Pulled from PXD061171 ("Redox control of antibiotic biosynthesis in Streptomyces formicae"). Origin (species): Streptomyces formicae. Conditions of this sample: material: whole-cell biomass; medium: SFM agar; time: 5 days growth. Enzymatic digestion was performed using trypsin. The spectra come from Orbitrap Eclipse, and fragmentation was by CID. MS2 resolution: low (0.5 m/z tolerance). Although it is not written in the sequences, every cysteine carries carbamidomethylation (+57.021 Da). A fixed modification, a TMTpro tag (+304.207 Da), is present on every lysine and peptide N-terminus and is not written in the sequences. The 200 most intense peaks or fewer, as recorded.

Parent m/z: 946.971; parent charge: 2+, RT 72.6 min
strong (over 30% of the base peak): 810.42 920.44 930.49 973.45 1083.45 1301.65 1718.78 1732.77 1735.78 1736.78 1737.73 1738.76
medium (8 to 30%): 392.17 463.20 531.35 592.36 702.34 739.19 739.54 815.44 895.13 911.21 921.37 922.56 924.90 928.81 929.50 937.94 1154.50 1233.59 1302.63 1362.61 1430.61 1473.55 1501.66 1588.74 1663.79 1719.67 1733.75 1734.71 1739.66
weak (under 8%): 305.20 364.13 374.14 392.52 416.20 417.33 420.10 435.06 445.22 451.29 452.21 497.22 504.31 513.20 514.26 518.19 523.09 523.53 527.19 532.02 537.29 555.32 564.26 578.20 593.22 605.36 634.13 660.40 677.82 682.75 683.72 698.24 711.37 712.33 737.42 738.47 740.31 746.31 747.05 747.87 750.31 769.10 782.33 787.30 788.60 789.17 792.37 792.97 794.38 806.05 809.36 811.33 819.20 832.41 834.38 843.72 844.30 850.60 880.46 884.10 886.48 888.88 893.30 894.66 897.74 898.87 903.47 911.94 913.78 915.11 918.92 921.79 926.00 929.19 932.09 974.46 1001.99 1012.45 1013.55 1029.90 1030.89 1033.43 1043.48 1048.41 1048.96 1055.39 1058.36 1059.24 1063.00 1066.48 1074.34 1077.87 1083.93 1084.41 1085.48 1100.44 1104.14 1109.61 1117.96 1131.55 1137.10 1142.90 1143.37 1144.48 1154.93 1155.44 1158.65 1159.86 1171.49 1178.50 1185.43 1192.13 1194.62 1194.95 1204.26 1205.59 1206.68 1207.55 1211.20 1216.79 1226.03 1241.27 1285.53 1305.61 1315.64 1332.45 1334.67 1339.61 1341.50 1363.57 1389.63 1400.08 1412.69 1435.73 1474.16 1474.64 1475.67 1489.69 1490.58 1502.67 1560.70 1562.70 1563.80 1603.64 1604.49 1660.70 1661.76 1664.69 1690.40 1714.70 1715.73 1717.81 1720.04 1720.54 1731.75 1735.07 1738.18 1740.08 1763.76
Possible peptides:
  SAEFAYPYEQLDR [almost certain, 99%]
Molecular formula: C80[13C]7H126N18[15N]2O27
Monoisotopic mass: 1891.9277 Da
Backbone bonds with an ion: 10 of 12
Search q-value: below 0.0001
Species: Streptomyces formicae
Order taken from the database: P7-Y8, L11-D12
Marked peaks: 531.35 -> y4; 920.44 -> y7; 1083.45 -> y8; 1154.50 -> y9; 1301.65 -> y10; 1430.61 -> y11; 1501.66 -> y12; 392.17 -> b1; 463.20 -> b2; 592.36 -> b3; 739.19 -> b4; 810.42 -> b5; 973.45 -> b6; 1233.59 -> b8; 1362.61 -> b9; 1490.58 -> b10; 1718.78 -> b12; 513.20 -> y4-H2O; 514.26 -> y4-NH3; 1066.48 -> y8-NH3; 792.37 -> b5-H2O; 1473.55 -> b10-NH3; 364.13 -> a1; 564.26 -> a3; 711.37 -> a4; 782.33 -> a5; 1205.59 -> a8; 937.94 -> precursor-H2O(2+); 593.22 -> b3 iso1; 811.33 -> b5 iso1; 921.37 -> y7 iso1; 974.46 -> b6 iso1; 1302.63 -> y10 iso1; 1363.57 -> b9 iso1; 1502.67 -> y12 iso1; 1719.67 -> b12 iso1